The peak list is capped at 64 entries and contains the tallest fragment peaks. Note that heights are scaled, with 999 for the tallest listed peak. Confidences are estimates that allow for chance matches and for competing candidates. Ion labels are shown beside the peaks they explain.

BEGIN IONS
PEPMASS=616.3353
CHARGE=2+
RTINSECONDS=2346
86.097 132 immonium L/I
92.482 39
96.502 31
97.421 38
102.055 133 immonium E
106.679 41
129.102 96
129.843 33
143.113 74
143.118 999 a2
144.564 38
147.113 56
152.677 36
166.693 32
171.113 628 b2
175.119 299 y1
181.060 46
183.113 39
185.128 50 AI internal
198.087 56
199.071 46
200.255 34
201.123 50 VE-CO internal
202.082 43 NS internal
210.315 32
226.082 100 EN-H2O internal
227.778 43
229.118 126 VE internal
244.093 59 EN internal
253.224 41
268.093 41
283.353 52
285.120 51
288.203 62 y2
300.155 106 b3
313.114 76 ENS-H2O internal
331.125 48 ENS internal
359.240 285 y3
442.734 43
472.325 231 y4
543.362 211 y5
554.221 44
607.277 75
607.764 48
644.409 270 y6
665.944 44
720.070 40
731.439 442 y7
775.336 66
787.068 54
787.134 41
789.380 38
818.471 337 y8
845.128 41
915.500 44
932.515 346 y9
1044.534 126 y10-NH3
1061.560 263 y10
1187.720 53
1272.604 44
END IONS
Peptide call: AVENSSTAIAIR, probability 0.99
PTMs: none | Theoretical neutral mass: 1230.6568 Da | Share of listed intensity explained: 76% | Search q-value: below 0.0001 | Taxon: Dicentrarchus labrax | Observed mass: 1230.656 Da | Residues whose order the peaks leave open: A1-V2

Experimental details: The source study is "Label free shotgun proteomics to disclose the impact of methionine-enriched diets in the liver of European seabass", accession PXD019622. Sample origin: Dicentrarchus labrax. European seabass juveniles were fed plant-based diets with four dietary methionine levels (0.77%, 1%, 1.36% and 1.66% w/w; 1% is the reference diet) for 85 days in triplicate tanks. Liver proteomes of three fish per tank (nine per diet) were compared by label-free shotgun proteomics to assess the hepatic response to methionine supplementation. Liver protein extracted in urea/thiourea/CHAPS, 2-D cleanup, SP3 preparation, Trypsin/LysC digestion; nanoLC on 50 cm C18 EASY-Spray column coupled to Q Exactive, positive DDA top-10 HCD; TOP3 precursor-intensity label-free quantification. Conditions of this sample: material: liver; time: 85 days of feeding. The protease here was trypsin. Acquisition was done on Q Exactive.